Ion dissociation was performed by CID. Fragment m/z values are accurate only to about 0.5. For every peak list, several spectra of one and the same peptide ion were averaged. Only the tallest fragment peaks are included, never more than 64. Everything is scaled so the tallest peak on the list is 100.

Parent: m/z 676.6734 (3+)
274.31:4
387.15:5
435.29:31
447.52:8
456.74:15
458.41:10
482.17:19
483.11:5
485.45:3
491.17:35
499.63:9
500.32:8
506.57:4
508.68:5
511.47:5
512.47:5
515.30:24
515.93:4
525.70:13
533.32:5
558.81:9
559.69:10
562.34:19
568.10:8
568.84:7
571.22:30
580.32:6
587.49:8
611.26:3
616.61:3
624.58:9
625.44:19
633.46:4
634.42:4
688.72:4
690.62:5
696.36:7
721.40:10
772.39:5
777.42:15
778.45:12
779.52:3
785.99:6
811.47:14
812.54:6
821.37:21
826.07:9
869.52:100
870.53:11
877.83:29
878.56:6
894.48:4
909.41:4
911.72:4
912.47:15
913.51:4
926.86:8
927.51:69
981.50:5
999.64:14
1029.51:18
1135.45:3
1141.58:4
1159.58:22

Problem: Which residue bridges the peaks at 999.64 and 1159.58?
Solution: The residue matching the gap of 159.94 is cysteine (C) with carbamidomethylation, residue mass 160.03.

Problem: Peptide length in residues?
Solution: It contains 16 residues.

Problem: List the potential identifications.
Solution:
1) [+229.1629]-VGFYDTSC[+57.0215]PNAEALVR: very high

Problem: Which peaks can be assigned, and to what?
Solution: 274.31 -> y2, 435.29 -> y8²⁺, 456.74 -> b6²⁺, 458.41 -> y4, 515.30 -> y9²⁺ or b3-H2O, 533.32 -> b3, 558.81 -> y10²⁺, 571.22 -> b8-H2O²⁺, 580.32 -> b8²⁺, 587.49 -> y5, 696.36 -> b4, 721.40 -> b11²⁺, 772.39 -> y7, 785.99 -> b12²⁺, 811.47 -> b5, 821.37 -> b13²⁺, 869.52 -> y8, 870.53 -> y8 iso1, 877.83 -> b14²⁺, 894.48 -> b6-H2O, 912.47 -> b6, 913.51 -> b6 iso1, 927.51 -> b15²⁺, 981.50 -> b7-H2O, 999.64 -> b7, 1029.51 -> y9, 1141.58 -> b8-H2O, 1159.58 -> b8

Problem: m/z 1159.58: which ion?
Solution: Ion b8 is the peak at m/z 1159.58: the first 8 residues (VGFYDTSC), charge 1+.

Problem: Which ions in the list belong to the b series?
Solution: b3, b4, b5, b6, b7, b8, b11, b12, b13, b14 and b15.